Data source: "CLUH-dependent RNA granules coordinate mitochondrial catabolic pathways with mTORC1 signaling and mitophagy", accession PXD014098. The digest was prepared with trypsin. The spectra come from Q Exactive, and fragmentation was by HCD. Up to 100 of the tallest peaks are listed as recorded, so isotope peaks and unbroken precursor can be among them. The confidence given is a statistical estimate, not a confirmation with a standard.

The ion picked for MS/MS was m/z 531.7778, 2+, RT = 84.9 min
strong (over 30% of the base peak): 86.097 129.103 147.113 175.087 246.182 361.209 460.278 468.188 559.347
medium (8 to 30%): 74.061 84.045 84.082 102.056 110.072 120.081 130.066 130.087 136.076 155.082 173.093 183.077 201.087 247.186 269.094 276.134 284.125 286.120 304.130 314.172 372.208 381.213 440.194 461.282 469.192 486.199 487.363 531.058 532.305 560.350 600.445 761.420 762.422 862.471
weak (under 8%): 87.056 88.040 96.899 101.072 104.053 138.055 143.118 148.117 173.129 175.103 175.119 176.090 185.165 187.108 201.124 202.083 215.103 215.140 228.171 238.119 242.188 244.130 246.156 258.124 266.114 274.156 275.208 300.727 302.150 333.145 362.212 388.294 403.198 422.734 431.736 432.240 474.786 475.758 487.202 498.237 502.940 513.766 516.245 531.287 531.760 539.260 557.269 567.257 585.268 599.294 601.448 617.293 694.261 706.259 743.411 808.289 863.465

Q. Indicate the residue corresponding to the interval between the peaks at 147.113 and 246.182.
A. Measured gap 99.069 versus residue mass 99.068: a match to valine (V).

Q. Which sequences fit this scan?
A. {"EATW[Oxidation]VVDVK": 0.90}

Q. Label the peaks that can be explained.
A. 74.061: Imm-T; 84.045: Imm-E-H2O; 84.082: Imm-K-NH3; 88.040: Imm-D; 102.056: a1; 129.103: y1-H2O; 130.087: y1-NH3; 147.113: y1; 148.117: y1 M+1; 173.093: a2; 183.077: b2-H2O; 187.108: internal-VD-CO; 201.087: b2; 215.103: internal-VD; 228.171: y2-H2O; 246.182: y2; 247.186: y2 M+1; 274.156: internal-W[Oxidation]V-CO; 276.134: internal-TW[Oxidation]-CO; 284.125: b3-H2O; 286.120: internal-TW[Oxidation]-H2O; 302.150: internal-W[Oxidation]V; 304.130: internal-TW[Oxidation]; 314.172: internal-VVD; 361.209: y3; 362.212: y3 M+1; 372.208: y6-H2O²⁺; 381.213: y6²⁺; 403.198: internal-TW[Oxidation]V; 422.734: y7-H2O²⁺; 431.736: y7²⁺; 432.240: y7²⁺ M+1; 460.278: y4; 461.282: y4 M+1; 486.199: b4-H2O; 487.202: b4-H2O M+1; 516.245: internal-W[Oxidation]VVD; 559.347: y5; 560.350: y5 M+1; 585.268: b5-H2O; 743.411: y6-H2O; 761.420: y6; 762.422: y6 M+1; 862.471: y7

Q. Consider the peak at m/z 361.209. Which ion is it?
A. At m/z 361.209: y3, corresponding to the last 3 residues (DVK), charge 1+.

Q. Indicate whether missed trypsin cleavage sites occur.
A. No missed sites.